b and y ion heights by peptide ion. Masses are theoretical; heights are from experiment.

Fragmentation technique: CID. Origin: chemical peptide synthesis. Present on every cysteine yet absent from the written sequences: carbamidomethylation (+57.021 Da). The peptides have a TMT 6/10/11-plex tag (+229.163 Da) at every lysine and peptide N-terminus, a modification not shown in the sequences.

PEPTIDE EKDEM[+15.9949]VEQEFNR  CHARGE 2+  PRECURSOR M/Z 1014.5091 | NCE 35
359.213 = 30 = b1, 411.691 = 10 = y6^2
436.230 = 120 = y3, 656.777 = 10 = y10^2
693.331 = 290 = y5, 716.471 = 60 = b2
732.376 = 30 = b8^2, 796.898 = 50 = b9^2
822.374 = 60 = y6, 831.498 = 1000 = b3
835.406 = 190 = y11^2, 870.432 = 30 = b10^2
921.442 = 50 = y7, 927.453 = 60 = b11^2
960.540 = 220 = b4, 1068.478 = 80 = y8
1197.521 = 440 = y9, 1206.644 = 80 = b6
1312.547 = 20 = y10, 1335.687 = 230 = b7
1463.745 = 30 = b8, 1592.788 = 120 = b9
1669.805 = 30 = y11, 1739.856 = 30 = b10
1853.899 = 100 = b11

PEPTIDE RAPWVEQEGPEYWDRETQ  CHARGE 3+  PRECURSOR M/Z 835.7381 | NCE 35
248.124 = 70 = y2, 370.724 = 93 = b4^2
386.271 = 93 = b1, 420.258 = 140 = b5^2
457.308 = 70 = b2, 484.779 = 535 = b6^2
499.222 = 93 = y7^2, 533.268 = 465 = y4
548.809 = 396 = b7^2, 554.361 = 23 = b3
563.744 = 93 = y8^2, 612.270 = 186 = y9^2
613.330 = 977 = b8^2, 640.781 = 326 = y10^2
641.841 = 465 = b9^2, 648.295 = 209 = y5
690.367 = 279 = b10^2, 705.302 = 233 = y11^2
740.440 = 256 = b4, 754.888 = 1000 = b11^2
769.331 = 256 = y12^2, 839.509 = 47 = b5
883.387 = 116 = y14^2, 929.460 = 163 = b13^2
968.552 = 349 = b6, 976.427 = 47 = y15^2
986.973 = 628 = b14^2, 997.437 = 302 = y7
1024.953 = 116 = y16^2, 1060.471 = 116 = y17^2
1065.024 = 116 = b15^2, 1096.610 = 302 = b7
1126.480 = 116 = y8, 1129.545 = 163 = b16^2
1180.069 = 488 = b17^2, 1223.533 = 233 = y9
1225.653 = 186 = b8, 1280.554 = 535 = y10
1282.674 = 209 = b9, 1409.597 = 93 = y11
1508.770 = 23 = b11, 1537.655 = 47 = y12

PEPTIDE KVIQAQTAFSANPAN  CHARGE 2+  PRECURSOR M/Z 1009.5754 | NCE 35
301.151 = 83 = y3, 415.194 = 83 = y4
587.428 = 167 = b1, 614.395 = 250 = b7^2
649.913 = 750 = b8^2, 686.497 = 167 = b2
720.331 = 83 = y7, 723.448 = 1000 = b9^2
766.964 = 833 = b10^2, 799.581 = 250 = b3
802.482 = 583 = b11^2, 927.639 = 250 = b4
1126.735 = 250 = b6, 1227.782 = 167 = b7
1298.820 = 250 = b8, 1445.888 = 167 = b9
1603.957 = 83 = b11, 1718.000 = 83 = b12

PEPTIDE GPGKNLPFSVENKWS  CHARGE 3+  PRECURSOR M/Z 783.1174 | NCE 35
287.192 = 97 = b1, 399.766 = 56 = b4^2
456.787 = 694 = b5^2, 496.274 = 28 = y6^2
513.329 = 1000 = b6^2, 539.790 = 69 = y7^2
561.855 = 139 = b7^2, 613.324 = 56 = y8^2
635.390 = 417 = b8^2, 649.387 = 153 = y3
661.851 = 97 = y9^2, 678.906 = 555 = b9^2
718.393 = 125 = y10^2, 728.440 = 347 = b10^2
763.430 = 541 = y4, 775.414 = 56 = y11^2
792.961 = 250 = b11^2, 798.524 = 28 = b4
849.983 = 208 = b12^2, 892.473 = 305 = y5
912.567 = 111 = b5, 954.043 = 42 = y12^2
982.554 = 28 = y13^2, 991.541 = 167 = y6
1025.651 = 208 = b6, 1028.612 = 97 = b13^2
1031.080 = 194 = y14^2, 1078.573 = 319 = y7
1121.651 = 14 = b14^2, 1122.703 = 14 = b7
1225.641 = 69 = y8, 1269.772 = 28 = b8
1322.694 = 555 = y9, 1435.778 = 28 = y10
1455.872 = 14 = b10, 1549.821 = 14 = y11
1584.915 = 28 = b11

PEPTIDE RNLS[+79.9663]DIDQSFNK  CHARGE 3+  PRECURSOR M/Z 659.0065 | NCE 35
376.276 = 30 = y1, 448.215 = 20 = b5^2
484.256 = 20 = y6^2, 490.319 = 50 = y2
504.757 = 30 = b6^2, 562.271 = 80 = b7^2
613.398 = 30 = b3, 626.300 = 1000 = b8^2
637.387 = 100 = y3, 724.419 = 40 = y4
743.350 = 10 = b10^2, 800.372 = 20 = b11^2
852.478 = 50 = y5, 967.505 = 20 = y6
1080.589 = 20 = y7

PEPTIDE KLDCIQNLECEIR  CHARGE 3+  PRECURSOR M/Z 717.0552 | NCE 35
288.203 = 180 = y2, 289.142 = 30 = y4^2
294.218 = 20 = b1^2, 350.760 = 30 = b2^2
408.273 = 1000 = b3^2, 417.246 = 30 = y3
488.289 = 130 = b4^2, 531.256 = 170 = y8^2
544.831 = 190 = b5^2, 577.276 = 150 = y4
587.428 = 30 = b1, 608.860 = 220 = b6^2
665.881 = 350 = b7^2, 667.813 = 20 = y10^2
700.512 = 30 = b2, 706.319 = 130 = y5
722.423 = 100 = b8^2, 786.945 = 180 = b9^2
815.539 = 70 = b3, 819.403 = 90 = y6
866.960 = 100 = b10^2, 931.481 = 600 = b11^2
933.446 = 180 = y7, 975.570 = 30 = b4
988.023 = 150 = b12^2, 1061.504 = 130 = y8
1088.654 = 40 = b5, 1174.589 = 40 = y9
1216.712 = 30 = b6, 1334.619 = 260 = y10
1449.646 = 10 = y11

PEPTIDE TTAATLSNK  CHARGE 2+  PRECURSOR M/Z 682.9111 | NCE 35
331.218 = 273 = b1, 376.276 = 1000 = y1
396.245 = 23 = y5^2, 432.266 = 205 = b2
467.282 = 91 = y7^2, 490.319 = 341 = y2
503.303 = 364 = b3, 517.806 = 205 = y8^2
574.340 = 682 = b4, 577.351 = 750 = y3
675.387 = 409 = b5, 690.435 = 318 = y4
788.472 = 295 = b6, 791.482 = 636 = y5
862.520 = 455 = y6, 875.504 = 227 = b7
933.557 = 273 = y7, 989.547 = 205 = b8
1034.604 = 500 = y8

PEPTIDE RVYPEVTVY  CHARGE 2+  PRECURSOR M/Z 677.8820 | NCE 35
281.150 = 40 = y2, 373.232 = 20 = b4^2
386.271 = 20 = b1, 437.753 = 210 = b5^2
485.340 = 20 = b2, 487.287 = 170 = b6^2
537.811 = 950 = b7^2, 587.345 = 1000 = b8^2
648.403 = 110 = b3, 707.361 = 20 = y6
870.424 = 10 = y7, 874.498 = 100 = b5
973.567 = 160 = b6, 1074.615 = 210 = b7
1173.683 = 50 = b8

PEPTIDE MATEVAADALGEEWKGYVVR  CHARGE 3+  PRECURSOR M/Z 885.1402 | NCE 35
361.211 = 125 = b1, 373.256 = 47 = y3
432.248 = 109 = b2, 475.803 = 31 = y6^2
533.295 = 94 = b3, 536.319 = 47 = y4
568.843 = 391 = y7^2, 593.341 = 219 = y5
633.364 = 281 = y8^2, 662.338 = 453 = b4
697.885 = 47 = y9^2, 726.396 = 312 = y10^2
761.406 = 391 = b5, 782.938 = 94 = y11^2
818.456 = 1000 = y12^2, 832.444 = 375 = b6
903.481 = 172 = b7, 911.488 = 94 = y14^2
947.007 = 62 = y15^2, 950.598 = 109 = y6
996.541 = 359 = y16^2, 1018.508 = 953 = b8
1031.040 = 328 = b15^2, 1059.551 = 109 = b16^2
1061.062 = 94 = y17^2, 1089.545 = 188 = b9
1111.586 = 312 = y18^2, 1136.678 = 125 = y7
1141.082 = 156 = b17^2, 1147.105 = 453 = y19^2
1190.617 = 234 = b18^2, 1202.629 = 109 = b10
1240.151 = 375 = b19^2, 1259.650 = 47 = b11
1265.720 = 109 = y8, 1388.693 = 62 = b12
1394.763 = 78 = y9, 1451.784 = 172 = y10
1517.735 = 172 = b13, 1564.869 = 31 = y11
1635.906 = 47 = y12, 1750.932 = 47 = y13
1821.970 = 16 = y14, 1893.007 = 31 = y15